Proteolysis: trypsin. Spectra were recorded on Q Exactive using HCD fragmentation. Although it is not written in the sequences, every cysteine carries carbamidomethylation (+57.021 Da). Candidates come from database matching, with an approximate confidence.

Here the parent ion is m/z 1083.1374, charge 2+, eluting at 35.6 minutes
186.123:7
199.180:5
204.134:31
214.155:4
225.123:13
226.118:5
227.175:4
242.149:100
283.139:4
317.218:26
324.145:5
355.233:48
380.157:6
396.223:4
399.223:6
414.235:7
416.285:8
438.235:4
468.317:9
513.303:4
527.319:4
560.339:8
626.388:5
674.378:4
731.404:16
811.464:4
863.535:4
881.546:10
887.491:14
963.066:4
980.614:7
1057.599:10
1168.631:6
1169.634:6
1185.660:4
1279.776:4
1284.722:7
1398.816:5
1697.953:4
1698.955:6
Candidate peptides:
* LQIIGN(+0.98)KLVQGLGVGNGSVIGK - 80%
Neutral mass: 2164.260 Da
Peaks accounted for: 186.123 (y_2-H2O), 199.180 (internal-II-CO), 204.134 (y_2), 214.155 (a_2), 225.123 (b_2-NH3), 227.175 (internal-II), 242.149 (b_2), 317.218 (y_3), 355.233 (b_3), 399.223 (internal-IIGN(+0.98)), 414.235 (internal-IGN(+0.98)K), 416.285 (y_4), 468.317 (b_4), 560.339 (y_6), 674.378 (y_7), 731.404 (y_8), 863.535 (b_8-H2O), 881.546 (b_8), 887.491 (y_10), 980.614 (b_9), 1057.599 (y_12), 1168.631 (y_13-NH3), 1169.634 (y_13-NH3 isotope), 1185.660 (y_13), 1284.722 (y_14), 1697.953 (y_18), 1698.955 (y_18 isotope)